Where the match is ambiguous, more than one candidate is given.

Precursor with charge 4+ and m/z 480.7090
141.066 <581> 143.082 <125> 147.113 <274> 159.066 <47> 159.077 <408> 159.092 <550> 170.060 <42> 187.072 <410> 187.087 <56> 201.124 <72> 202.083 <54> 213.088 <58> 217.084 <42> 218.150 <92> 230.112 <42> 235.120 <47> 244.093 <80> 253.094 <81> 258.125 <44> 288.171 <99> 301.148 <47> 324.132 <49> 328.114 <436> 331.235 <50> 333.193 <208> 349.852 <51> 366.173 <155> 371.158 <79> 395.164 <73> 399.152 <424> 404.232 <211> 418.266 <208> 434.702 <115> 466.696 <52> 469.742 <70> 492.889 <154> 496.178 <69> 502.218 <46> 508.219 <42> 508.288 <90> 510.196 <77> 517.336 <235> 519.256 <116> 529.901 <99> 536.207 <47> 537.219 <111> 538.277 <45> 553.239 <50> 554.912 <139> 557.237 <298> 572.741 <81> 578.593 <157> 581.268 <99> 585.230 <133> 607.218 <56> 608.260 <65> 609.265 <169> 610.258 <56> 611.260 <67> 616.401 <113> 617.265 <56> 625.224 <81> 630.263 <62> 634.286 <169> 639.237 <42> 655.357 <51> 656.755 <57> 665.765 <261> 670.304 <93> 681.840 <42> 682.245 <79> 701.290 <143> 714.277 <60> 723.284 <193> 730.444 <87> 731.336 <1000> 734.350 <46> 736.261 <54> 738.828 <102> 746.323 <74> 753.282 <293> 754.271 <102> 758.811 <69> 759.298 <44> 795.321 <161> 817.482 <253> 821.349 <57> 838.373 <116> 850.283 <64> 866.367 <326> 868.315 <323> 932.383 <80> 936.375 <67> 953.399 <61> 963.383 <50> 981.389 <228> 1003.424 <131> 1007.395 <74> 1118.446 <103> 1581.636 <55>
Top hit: ADAGEHDENIHPDDAWK
ID confidence: 99%
Modified residues: none
Formula: C81H114N24O31
Monoisotopic mass: 1918.8082 Da
Mass error: -0.7 ppm
Intensity explained: 43%
Backbone bonds with an ion: 11 of 16
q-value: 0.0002
From protein: Phosphoribosylaminoimidazole-succinocarboxamide synthase (FUG_LOCUS392028, A0A2H3GG72)
Neutral mass: 1918.807 Da
Fragment ions:
147.113,y1
333.193,y2
404.232,y3
519.256,y4
634.286,y5
731.336,y6
366.173,y6^2+
434.702,y7^2+
670.304,y11^2+
738.828,y12^2+
492.889,y12^3+
554.912,y14^3+
578.593,y15^3+
187.072,b2
701.290,b13^2+
758.811,b14^2+
617.265,y5-NH3
159.077,a2
230.112,a3
244.093,int. DAG
324.132,int. GEH
328.114,int. PDD
399.152,int. PDDA
496.178,int. HDEN
585.230,int. PDDAW
159.092,immonium W

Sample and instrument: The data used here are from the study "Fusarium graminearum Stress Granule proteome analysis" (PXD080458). Taxon: Fusarium graminearum. Conditions of this sample: extract: stress granule-enriched fraction. The peptides come from proteins digested with trypsin. Tandem mass spectra were obtained on Q Exactive.